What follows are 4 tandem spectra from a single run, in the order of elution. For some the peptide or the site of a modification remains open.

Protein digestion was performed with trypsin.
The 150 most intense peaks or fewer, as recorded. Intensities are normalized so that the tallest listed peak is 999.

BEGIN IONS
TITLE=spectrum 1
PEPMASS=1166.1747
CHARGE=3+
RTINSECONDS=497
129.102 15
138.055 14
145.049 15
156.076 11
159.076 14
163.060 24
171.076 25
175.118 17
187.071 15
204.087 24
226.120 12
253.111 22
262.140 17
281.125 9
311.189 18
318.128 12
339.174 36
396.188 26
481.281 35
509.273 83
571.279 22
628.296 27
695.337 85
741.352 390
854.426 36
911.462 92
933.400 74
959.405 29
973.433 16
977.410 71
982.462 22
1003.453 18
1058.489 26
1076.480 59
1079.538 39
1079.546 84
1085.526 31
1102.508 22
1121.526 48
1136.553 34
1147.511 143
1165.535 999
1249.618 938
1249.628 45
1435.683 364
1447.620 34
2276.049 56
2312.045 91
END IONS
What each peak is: none made
Interpretation: unknown

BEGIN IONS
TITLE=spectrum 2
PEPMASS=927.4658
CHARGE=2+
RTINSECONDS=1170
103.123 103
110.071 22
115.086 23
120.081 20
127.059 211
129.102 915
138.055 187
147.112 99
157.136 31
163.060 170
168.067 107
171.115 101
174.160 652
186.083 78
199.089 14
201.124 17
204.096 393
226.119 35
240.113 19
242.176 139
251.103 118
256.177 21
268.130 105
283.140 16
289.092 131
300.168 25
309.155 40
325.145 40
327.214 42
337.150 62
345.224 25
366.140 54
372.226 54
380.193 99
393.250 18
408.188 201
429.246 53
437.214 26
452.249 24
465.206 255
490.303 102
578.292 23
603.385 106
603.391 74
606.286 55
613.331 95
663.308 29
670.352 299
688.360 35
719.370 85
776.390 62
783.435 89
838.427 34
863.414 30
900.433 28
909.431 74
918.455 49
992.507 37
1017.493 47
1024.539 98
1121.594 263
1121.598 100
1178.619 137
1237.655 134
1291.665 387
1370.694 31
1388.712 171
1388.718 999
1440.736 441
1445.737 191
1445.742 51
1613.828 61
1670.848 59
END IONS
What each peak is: none made
Interpretation: no confident match

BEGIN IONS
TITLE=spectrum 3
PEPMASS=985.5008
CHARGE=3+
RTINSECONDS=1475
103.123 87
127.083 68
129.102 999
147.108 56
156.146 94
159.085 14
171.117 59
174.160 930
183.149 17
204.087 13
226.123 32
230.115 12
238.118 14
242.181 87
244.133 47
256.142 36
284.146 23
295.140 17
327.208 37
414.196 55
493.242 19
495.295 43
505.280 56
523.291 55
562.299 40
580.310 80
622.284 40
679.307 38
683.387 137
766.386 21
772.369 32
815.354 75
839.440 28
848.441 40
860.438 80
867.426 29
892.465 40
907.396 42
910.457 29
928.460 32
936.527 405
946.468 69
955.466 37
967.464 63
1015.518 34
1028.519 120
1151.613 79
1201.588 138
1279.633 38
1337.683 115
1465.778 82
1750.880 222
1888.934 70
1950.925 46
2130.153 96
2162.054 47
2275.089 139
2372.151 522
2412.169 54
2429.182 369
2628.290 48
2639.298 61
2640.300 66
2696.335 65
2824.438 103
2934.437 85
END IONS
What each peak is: none made
Interpretation: no confident match

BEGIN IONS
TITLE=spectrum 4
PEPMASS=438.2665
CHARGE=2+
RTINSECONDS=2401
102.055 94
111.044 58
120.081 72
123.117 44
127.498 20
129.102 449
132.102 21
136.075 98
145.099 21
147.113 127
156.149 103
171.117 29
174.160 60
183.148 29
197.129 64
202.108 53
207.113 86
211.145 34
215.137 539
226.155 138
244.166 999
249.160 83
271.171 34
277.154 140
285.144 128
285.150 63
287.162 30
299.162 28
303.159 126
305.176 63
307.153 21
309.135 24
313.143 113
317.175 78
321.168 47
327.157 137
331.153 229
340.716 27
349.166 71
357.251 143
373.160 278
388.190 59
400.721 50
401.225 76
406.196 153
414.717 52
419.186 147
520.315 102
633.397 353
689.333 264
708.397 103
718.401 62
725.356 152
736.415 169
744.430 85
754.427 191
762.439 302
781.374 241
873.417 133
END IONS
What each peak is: imm E (102.055) | y1-H2O (129.102) | imm Y (136.075) | y1 (147.113) | a2 (215.137) | y2-H2O (226.155) | y2 (244.166) | y3 (357.251) | int(ELY-H2O) (388.190) | int(ELY) (406.196) | y4 (520.315) | y5 (633.397) | y6-H2O (744.430) | y6 (762.439)
Interpretation: LELYLPK - high, 98%
Intensity explained: 47%
Residues whose order the peaks leave open: none